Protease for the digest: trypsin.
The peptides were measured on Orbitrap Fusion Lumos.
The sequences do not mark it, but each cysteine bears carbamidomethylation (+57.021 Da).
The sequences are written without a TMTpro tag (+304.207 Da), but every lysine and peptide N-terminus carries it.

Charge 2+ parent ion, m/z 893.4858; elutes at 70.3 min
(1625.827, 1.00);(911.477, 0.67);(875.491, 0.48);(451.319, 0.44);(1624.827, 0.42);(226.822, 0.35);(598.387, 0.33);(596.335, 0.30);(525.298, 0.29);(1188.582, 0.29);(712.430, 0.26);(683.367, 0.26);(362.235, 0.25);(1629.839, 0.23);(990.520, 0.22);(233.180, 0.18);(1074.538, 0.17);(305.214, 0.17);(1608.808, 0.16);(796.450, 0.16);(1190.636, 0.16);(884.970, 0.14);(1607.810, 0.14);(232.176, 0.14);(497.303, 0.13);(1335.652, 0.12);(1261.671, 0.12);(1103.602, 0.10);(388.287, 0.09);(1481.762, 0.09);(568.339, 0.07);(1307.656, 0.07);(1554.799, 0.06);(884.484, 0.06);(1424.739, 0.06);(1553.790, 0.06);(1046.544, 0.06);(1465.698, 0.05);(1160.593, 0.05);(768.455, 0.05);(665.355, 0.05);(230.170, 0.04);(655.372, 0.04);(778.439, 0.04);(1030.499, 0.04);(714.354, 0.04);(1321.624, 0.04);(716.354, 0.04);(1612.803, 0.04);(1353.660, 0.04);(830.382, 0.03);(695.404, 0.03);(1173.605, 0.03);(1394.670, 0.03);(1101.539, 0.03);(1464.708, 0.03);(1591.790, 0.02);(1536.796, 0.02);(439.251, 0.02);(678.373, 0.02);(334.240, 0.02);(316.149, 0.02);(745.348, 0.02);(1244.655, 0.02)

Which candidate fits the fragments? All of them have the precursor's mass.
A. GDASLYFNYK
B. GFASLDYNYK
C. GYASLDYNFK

C: GYASLDYNFK. Counting the matched b and y ions gives 7 for A, 4 for B and 18 for C.

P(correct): 0.99
Peak assignments:
ion	m/z
tag ion	305.214
SLD internal	316.149
a(1)	334.240
b(1)	362.235
y(1)	451.319
a(2)	497.303
b(2)	525.298
a(3)	568.339
b(3)	596.335
y(2)	598.387
a(4)	655.372
b(4)-H2O	665.355
b(4)	683.367
y(3)-NH3	695.404
y(3)	712.430
a(5)	768.455
b(5)-H2O	778.439
b(5)	796.450
y(4)	875.491
prec-H2O++	884.484
prec-NH3++	884.970
b(6)	911.477
y(5)	990.520
a(7)	1046.544
b(7)	1074.538
y(6)	1103.602
a(8)	1160.593
y(7)-NH3	1173.605
b(8)	1188.582
y(7)	1190.636
y(8)-NH3	1244.655
y(8)	1261.671
a(9)	1307.656
b(9)	1335.652
y(9)	1424.739